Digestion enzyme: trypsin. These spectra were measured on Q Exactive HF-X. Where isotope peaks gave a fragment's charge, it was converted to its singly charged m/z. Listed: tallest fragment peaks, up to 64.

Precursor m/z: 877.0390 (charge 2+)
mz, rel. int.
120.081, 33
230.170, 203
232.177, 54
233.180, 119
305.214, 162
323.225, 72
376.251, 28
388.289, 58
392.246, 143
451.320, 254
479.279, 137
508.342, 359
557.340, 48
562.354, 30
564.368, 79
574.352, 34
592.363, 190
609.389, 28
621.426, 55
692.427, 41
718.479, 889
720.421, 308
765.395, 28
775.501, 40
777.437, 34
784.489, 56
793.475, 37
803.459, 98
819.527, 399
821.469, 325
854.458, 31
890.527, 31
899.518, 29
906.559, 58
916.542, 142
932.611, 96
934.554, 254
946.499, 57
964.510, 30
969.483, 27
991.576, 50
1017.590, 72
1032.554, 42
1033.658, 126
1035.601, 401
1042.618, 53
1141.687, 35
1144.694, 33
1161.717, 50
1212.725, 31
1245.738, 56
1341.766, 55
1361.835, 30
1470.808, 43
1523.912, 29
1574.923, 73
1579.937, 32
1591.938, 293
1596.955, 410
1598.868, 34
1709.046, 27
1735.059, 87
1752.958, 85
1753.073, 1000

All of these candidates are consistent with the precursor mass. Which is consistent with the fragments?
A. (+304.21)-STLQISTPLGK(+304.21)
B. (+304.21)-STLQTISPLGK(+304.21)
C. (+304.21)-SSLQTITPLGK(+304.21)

C fits best.

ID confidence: confident
Fragment ions: [(1753.07, "parent"), (718.48, "y_4"), (1035.60, "b_7"), (819.53, "y_5"), (508.34, "y_2"), (821.47, "b_5"), (720.42, "b_4"), (934.55, "b_6"), (451.32, "y_1"), (592.36, "b_3"), (305.21, "tag ion"), (392.25, "b_1"), (916.54, "b_6-H2O"), (479.28, "b_2"), (1033.66, "y_7"), (803.46, "b_5-H2O"), (932.61, "y_6"), (564.37, "a_3"), (1017.59, "b_7-H2O"), (906.56, "a_6"), (1245.74, "b_9"), (621.43, "y_3"), (1161.72, "y_8"), (692.43, "a_4"), (793.48, "a_5"), (574.35, "b_3-H2O"), (1144.69, "y_8-NH3"), (1361.84, "y_10")]